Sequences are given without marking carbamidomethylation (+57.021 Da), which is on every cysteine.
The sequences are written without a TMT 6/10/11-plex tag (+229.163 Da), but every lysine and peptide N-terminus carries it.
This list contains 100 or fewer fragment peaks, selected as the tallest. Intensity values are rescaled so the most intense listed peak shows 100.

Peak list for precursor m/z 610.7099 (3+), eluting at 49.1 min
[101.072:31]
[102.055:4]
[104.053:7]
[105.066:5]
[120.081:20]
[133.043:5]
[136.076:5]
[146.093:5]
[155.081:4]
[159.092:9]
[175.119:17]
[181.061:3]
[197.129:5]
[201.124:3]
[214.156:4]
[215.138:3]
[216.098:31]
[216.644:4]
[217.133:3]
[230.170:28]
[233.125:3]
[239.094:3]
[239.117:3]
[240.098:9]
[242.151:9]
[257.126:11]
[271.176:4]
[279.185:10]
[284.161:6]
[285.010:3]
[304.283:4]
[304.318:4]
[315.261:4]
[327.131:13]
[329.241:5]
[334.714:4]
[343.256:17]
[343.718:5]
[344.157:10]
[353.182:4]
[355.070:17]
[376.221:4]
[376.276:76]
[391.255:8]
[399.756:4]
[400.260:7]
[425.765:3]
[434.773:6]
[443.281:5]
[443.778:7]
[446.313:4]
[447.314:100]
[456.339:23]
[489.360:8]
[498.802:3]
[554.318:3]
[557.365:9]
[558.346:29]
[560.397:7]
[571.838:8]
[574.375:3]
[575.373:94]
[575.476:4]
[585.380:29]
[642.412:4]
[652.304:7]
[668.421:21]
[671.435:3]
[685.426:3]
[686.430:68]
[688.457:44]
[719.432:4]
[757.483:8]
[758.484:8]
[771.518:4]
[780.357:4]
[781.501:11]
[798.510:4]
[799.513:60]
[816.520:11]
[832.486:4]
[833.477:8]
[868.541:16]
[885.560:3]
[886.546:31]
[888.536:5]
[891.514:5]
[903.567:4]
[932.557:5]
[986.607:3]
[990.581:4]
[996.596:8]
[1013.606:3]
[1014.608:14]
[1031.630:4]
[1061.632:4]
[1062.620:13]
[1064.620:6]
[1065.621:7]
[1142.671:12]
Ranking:
1. IIETLSQQLQAK (secure)
Chemical formula: C76[13C]8H146N18[15N]2O24; Theoretical neutral mass: 1829.1028 Da; Precursor error: +2.8 ppm; Share of listed intensity explained: 69%; Protein's organism: Rattus norvegicus; Order not fixed by the main ion series: none
Explained peaks:
447.314 y2
575.373 y3
376.276 y1
686.430 b4
799.513 b5
688.457 y4
216.098 internal SQ
101.072 Q immonium
886.546 b6
585.380 b3
558.346 y3-NH3
230.170 cleaved tag
456.339 b2
668.421 b4-H2O
343.256 b1
868.541 b6-H2O
1014.608 b7
1142.671 b8
781.501 b5-H2O
257.126 internal QQ
816.520 y5
344.157 internal SQQ
557.365 y3-H2O
242.151 internal QL
996.596 b7-H2O
197.129 internal TL-H2O
771.518 a5
315.261 a1
214.156 internal QL-CO
102.055 E immonium
671.435 y4-NH3
215.138 internal TL
986.607 a7
201.124 internal LS
1013.606 y7-H2O

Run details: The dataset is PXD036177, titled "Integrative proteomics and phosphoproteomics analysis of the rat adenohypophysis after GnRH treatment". Origin (species): Rattus norvegicus. Experimental condition: material: adenohypophysis; multiplexed conditions: negative control and GnRH (gonadorelin) treated. The proteins had been digested by trypsin. The instrument was Q Exactive HF, and the fragmentation method was HCD.